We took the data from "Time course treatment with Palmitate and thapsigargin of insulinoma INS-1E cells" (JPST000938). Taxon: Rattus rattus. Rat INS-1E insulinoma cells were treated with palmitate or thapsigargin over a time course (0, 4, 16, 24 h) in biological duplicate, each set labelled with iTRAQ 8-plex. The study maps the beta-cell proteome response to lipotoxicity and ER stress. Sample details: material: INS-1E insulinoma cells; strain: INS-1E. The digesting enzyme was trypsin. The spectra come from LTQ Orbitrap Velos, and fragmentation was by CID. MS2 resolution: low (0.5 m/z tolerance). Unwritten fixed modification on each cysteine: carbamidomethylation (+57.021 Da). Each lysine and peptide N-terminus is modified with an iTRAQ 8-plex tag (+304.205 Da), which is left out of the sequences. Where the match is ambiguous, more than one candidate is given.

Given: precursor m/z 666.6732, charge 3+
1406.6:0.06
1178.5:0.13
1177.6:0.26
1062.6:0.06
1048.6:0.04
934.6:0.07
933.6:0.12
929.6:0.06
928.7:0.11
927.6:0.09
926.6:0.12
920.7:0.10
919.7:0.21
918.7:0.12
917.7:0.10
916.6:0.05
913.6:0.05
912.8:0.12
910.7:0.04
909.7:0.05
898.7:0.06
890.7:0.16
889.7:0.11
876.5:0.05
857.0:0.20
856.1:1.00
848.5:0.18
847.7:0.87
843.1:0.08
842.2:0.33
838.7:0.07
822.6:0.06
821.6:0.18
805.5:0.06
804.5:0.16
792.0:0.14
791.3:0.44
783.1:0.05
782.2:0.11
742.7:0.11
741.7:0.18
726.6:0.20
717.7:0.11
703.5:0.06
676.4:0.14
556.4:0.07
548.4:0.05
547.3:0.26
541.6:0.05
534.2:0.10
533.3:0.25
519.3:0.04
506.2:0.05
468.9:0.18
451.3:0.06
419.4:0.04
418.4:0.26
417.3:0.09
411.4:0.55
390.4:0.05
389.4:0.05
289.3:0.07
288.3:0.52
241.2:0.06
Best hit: LEEQEEDTFRELR
Assignment confidence: high, 99%
Runners-up: -
Formula: C78[13C]7H136N23[15N]O31; Calculated mass: 1997.0009 Da; Mass error: -1.5 ppm; Share of listed intensity explained: 55%; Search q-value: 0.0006; Protein: ATPase family AAA domain-containing protein 2 (Atad2, A0A8I5ZNS1); Order not shown by the fragments: T8-R10
Ion assignments: 288.3: y2, 417.3: y3, 821.6: y6, 411.4: y6 2+, 468.9: y7 2+, 533.3: y8 2+, 726.6: y11 2+, 418.4: b1, 547.3: b2, 676.4: b3, 804.5: b4, 933.6: b5, 1062.6: b6, 1177.6: b7, 856.1: b11 2+, 912.8: b12 2+, 556.4: y4-NH3, 703.5: y5-NH3, 1048.6: y8-NH3, 916.6: b5-NH3, 519.3: a2, 791.3: y12 2+ or b10 2+, 419.4: b1 isotope, 548.4: b2 isotope, 805.5: b4 isotope, 822.6: y6 isotope, 934.6: b5 isotope, 1178.5: b7 isotope